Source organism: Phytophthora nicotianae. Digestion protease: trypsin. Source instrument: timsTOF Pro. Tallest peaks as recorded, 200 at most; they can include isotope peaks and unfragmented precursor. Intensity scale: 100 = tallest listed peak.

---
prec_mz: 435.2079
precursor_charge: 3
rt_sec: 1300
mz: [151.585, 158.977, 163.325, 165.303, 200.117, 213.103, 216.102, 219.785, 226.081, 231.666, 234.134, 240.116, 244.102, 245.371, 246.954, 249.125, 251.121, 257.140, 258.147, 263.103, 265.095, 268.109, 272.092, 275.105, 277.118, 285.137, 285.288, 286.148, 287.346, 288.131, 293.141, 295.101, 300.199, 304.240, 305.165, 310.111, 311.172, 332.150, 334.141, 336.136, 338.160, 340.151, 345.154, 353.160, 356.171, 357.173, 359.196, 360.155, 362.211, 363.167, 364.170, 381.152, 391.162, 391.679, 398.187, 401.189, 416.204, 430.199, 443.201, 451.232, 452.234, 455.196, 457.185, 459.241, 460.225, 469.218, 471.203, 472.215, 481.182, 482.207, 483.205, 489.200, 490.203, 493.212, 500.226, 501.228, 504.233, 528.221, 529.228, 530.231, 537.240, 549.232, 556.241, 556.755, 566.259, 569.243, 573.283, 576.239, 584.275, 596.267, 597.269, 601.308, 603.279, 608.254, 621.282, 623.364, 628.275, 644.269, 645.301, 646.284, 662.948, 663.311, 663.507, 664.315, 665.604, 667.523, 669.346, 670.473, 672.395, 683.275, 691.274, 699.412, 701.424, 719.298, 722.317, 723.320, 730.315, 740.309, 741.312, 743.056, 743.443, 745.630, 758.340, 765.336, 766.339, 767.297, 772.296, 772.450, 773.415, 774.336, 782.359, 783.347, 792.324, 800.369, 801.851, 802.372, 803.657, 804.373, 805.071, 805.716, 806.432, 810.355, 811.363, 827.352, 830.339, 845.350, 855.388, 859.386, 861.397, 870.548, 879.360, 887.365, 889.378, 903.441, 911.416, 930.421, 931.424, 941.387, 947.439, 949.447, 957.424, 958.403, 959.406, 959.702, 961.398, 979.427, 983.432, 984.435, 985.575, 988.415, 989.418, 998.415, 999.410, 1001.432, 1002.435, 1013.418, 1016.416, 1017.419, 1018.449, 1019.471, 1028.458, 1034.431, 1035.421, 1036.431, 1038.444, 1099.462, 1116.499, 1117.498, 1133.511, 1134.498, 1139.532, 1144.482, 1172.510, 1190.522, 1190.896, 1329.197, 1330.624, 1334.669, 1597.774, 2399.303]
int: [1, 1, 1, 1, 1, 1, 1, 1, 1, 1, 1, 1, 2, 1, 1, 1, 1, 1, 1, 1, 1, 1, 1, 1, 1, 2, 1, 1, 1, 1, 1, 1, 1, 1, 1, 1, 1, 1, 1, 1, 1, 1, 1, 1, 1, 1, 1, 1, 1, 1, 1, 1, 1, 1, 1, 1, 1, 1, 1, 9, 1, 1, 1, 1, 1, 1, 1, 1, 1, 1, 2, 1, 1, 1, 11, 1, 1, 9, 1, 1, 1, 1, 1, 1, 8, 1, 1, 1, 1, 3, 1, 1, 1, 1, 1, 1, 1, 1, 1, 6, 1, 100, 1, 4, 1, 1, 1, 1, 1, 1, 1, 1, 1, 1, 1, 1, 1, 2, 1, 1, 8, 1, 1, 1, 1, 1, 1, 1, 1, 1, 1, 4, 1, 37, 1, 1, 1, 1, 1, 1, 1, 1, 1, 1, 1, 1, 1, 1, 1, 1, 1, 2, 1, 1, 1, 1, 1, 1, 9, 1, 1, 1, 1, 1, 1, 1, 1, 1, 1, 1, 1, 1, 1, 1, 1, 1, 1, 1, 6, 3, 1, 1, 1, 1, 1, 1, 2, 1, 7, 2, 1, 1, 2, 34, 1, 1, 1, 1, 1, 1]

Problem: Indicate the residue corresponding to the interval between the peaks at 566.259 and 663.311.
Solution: Gap: 97.052 | Match: proline (P) | Residue mass: 97.053

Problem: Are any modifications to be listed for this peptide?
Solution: No modification to report.

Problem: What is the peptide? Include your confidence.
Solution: LGDAFHPDFER, 0.99

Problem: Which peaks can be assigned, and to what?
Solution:
451.23 → y3
566.26 → y4
663.31 → y5
800.37 → y6
947.44 → y7
1133.51 → y9
1190.52 → y10
286.15 → y2-18
549.23 → y4-17
645.30 → y5-18
646.28 → y5-17
782.36 → y6-18
783.35 → y6-17
391.68 → y6-18^2+
930.42 → y7-17
1172.51 → y10-18
556.24 → b10-18^2+
258.15 → a3
249.13 → internal FE-28
257.14 → internal FH-28
263.10 → internal DF
277.12 → internal FE
285.14 → internal FH
334.14 → internal DAF
356.17 → internal AFH
360.16 → internal PDF
391.16 → internal GDAF
471.20 → internal DAFH
489.20 → internal PDFE
357.17 → internal AFH 13C
452.23 → y3 13C
490.20 → internal PDFE 13C
664.32 → y5 13C
931.42 → y7-17 13C